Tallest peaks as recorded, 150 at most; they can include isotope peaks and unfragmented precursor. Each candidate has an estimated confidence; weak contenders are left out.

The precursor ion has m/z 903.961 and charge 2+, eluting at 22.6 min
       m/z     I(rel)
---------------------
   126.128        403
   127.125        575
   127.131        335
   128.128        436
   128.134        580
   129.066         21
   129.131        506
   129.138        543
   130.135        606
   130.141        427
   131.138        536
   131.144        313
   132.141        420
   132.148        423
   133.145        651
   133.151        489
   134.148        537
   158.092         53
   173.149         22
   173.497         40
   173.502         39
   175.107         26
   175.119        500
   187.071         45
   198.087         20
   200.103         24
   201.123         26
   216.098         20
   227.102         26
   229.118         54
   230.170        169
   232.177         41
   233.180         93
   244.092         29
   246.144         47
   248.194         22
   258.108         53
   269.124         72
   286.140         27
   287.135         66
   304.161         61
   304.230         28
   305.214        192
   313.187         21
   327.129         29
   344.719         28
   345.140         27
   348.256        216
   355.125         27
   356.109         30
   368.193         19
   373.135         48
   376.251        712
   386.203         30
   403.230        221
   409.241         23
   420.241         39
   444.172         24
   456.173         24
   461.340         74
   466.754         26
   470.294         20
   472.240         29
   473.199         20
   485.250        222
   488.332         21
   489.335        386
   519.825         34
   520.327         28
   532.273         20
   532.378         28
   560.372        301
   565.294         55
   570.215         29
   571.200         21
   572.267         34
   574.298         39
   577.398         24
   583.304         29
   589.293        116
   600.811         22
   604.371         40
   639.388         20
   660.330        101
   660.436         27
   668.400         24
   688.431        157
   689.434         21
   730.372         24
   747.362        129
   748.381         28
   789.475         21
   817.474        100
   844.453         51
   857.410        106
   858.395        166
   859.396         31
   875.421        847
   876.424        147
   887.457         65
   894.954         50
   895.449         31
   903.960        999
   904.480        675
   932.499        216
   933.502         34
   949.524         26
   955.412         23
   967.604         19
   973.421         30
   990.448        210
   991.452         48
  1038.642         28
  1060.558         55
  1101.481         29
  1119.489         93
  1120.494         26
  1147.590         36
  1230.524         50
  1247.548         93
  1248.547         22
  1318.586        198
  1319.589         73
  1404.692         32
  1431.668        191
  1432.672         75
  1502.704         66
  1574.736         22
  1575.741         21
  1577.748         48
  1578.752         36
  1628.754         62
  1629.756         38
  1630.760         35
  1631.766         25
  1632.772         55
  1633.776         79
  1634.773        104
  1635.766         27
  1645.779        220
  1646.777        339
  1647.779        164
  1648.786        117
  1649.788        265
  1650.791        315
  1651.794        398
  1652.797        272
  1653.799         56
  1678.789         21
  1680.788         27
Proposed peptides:
* (tmtpro)-ALAQEDQSAGEVER	99%
Calculated monoisotopic mass: 1805.9080 Da
Share of listed intensity explained: 75%
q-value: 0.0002
Protein: Spectrin beta chain, non-erythrocytic 2 (Sptbn2, Q9QWN8)
Residues: 1448-1461
Annotation: 126.128 -> tag reporter; 127.125 -> tag reporter; 127.131 -> tag reporter; 128.128 -> tag reporter; 128.134 -> tag reporter; 129.066 -> int. AG; 129.131 -> tag reporter; 129.138 -> tag reporter; 130.135 -> tag reporter; 130.141 -> tag reporter; 131.138 -> tag reporter; 131.144 -> tag reporter; 132.141 -> tag reporter; 132.148 -> tag reporter; 133.145 -> tag reporter; 133.151 -> tag reporter; 134.148 -> tag reporter; 158.092 -> y1-NH3; 175.119 -> y1; 187.071 -> int. GE; 198.087 -> int. QS-H2O; 200.103 -> int. AQ; 201.123 -> int. EV-CO; 216.098 -> int. QS; 229.118 -> int. EV; 244.092 -> int. DQ; 258.108 -> int. QE; 286.140 -> int. GEV; 287.135 -> y2-NH3; 304.161 -> y2; 305.214 -> tag ion; 313.187 -> int. LAQ; 345.140 -> int. SAGE; 348.256 -> a1; 355.125 -> int. QED-H2O; 373.135 -> int. QED; 376.251 -> b1; 386.203 -> y3-NH3; 403.230 -> y3; 444.172 -> int. AQED; 461.340 -> a2; 489.335 -> b2; 532.273 -> y4; 532.378 -> a3; 560.372 -> b3; 572.267 -> y5-NH3; 589.293 -> y5; 660.330 -> y6; 660.436 -> a4; 688.431 -> b4; 689.434 -> b4 isotope; 747.362 -> y7; 789.475 -> a5; 817.474 -> b5; 857.410 -> y8-H2O; 858.395 -> y8-NH3; 859.396 -> y8-NH3 isotope; 875.421 -> y8; 876.424 -> y8 isotope; 894.954 -> prec-H2O++; 895.449 -> prec-H2O++ isotope; 903.960 -> prec++; 932.499 -> b6; 933.502 -> b6 isotope; 973.421 -> y9-NH3; 990.448 -> y9; 991.452 -> y9 isotope; 1060.558 -> b7; 1101.481 -> y10-H2O; 1119.489 -> y10; 1120.494 -> y10 isotope; 1147.590 -> b8; 1230.524 -> y11-NH3; 1247.548 -> y11; 1248.547 -> y11 isotope; 1318.586 -> y12; 1319.589 -> y12 isotope; 1404.692 -> b11; 1431.668 -> y13; 1432.672 -> y13 isotope

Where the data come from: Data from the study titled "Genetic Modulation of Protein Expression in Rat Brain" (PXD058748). Taxon: Rattus norvegicus. The sample: material: whole brain. Protein cleavage by trypsin. Spectra from Orbitrap Fusion, fragmentation method HCD.